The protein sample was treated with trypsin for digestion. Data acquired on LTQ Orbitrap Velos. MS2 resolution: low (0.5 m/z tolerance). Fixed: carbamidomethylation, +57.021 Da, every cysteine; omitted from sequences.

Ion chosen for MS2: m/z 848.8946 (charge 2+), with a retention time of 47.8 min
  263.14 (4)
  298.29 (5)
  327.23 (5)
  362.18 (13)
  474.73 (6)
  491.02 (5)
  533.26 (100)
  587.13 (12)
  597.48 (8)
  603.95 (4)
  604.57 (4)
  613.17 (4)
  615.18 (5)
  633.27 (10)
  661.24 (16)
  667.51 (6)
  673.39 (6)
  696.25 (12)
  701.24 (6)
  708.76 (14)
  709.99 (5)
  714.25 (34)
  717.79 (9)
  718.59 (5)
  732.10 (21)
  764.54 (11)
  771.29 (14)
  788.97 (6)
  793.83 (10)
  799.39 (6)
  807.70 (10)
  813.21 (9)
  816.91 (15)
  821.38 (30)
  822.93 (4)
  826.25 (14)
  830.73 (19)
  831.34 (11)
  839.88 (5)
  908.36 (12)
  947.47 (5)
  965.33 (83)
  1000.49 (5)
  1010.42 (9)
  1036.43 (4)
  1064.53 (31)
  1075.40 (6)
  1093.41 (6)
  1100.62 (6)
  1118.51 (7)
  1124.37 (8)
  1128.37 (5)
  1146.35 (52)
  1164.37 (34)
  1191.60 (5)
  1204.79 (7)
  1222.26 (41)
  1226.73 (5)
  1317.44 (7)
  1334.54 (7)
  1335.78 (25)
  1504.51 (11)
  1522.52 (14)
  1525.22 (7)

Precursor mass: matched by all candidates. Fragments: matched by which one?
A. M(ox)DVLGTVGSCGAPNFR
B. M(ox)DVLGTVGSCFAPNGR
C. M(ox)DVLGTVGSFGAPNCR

A, M(ox)DVLGTVGSCGAPNFR. Ion matches (b and y): 20 for A, 16 for B and 14 for C.

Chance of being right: 0.99
Labelled peaks: 263.14 is b2, 362.18 is b3, 533.26 is y4, 587.13 is y5-NH3, 615.18 is b6-H2O, 633.27 is b6, 661.24 is y6, 708.76 is y14-H2O++, 714.25 is b7-H2O, 717.79 is y14++, 732.10 is b7, 771.29 is b8-H2O, 821.38 is y7, 839.88 is precursor-H2O++, 908.36 is y8, 947.47 is y9-H2O, 965.33 is y9, 1036.43 is b10, 1064.53 is y10, 1075.40 is b11-H2O, 1093.41 is b11, 1146.35 is b12-H2O, 1164.37 is b12, 1222.26 is y12, 1317.44 is y13-H2O, 1335.78 is y13, 1504.51 is b15-H2O, 1522.52 is b15